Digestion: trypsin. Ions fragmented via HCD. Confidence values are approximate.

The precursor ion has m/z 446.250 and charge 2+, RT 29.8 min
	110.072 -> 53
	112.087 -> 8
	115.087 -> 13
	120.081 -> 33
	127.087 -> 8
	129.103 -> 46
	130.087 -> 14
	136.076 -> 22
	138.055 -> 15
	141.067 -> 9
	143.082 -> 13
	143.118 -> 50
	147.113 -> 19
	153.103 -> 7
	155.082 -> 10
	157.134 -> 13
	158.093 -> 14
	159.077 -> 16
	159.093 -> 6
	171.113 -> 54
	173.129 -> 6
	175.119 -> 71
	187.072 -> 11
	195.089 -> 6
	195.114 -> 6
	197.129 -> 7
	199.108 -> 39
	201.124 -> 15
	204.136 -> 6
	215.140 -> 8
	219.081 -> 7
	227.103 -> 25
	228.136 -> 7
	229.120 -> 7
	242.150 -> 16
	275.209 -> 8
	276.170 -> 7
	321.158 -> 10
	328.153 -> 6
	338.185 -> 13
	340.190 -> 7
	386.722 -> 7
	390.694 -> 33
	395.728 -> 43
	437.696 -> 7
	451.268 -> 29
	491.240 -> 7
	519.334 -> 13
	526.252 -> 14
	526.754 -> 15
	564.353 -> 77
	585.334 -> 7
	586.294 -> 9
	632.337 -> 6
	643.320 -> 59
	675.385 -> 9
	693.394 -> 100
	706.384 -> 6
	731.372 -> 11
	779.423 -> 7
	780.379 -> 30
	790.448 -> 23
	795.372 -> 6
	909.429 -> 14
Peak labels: {"R-NH3 immonium": 112.087, "Y immonium": 136.076, "y_1-NH3": 158.093, "a_2": 171.113, "y_1": 175.119, "b_2": 199.108, "internal PE": 227.103, "y_2-NH3": 321.158, "b_3": 328.153, "y_2": 338.185, "internal PEL": 340.190, "y_6-H2O++": 386.722, "y_6++": 395.728, "y_3": 451.268, "y_4": 564.353, "y_5-H2O": 675.385, "y_5": 693.394, "y_6": 790.448}
Hits:
* TPELLYR (low)
* TPEILYR (low)